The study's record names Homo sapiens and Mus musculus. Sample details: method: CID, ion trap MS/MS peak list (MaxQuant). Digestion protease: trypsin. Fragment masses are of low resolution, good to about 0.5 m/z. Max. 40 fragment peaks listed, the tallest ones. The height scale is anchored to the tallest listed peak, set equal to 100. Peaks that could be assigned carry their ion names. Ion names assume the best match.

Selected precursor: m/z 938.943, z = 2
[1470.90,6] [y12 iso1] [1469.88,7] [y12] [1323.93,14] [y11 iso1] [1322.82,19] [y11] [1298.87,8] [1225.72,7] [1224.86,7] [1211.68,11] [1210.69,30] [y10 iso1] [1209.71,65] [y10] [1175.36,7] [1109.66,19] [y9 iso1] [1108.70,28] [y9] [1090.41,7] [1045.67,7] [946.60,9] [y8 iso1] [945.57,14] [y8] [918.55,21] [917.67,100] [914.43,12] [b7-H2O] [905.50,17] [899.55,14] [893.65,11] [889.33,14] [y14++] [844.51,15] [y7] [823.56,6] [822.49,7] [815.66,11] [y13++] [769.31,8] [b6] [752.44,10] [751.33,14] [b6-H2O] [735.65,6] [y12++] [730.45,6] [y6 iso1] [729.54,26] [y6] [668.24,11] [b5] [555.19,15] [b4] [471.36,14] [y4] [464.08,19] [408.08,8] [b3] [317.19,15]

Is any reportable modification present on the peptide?
Yes, specifically carbamylation on the N-terminus and carbamidomethylation on C3.

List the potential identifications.
(+43.01)-GFC(+57.02)FITYTDEEPVKK
Probability: 0.85
Could also be: anything else (confidence 0.15)

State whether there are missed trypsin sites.
1 left uncut: after K14.

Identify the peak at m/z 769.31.
m/z 769.31 = b6; the first 6 residues (GFCFIT), charge 1+.

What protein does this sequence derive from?
Heterogeneous nuclear ribonucleoprotein D-like (HNRNPDL, O14979, Homo sapiens), residues 275 to 289; number of other genes with the same peptide: 1.

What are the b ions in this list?
b3, b4, b5 and b6.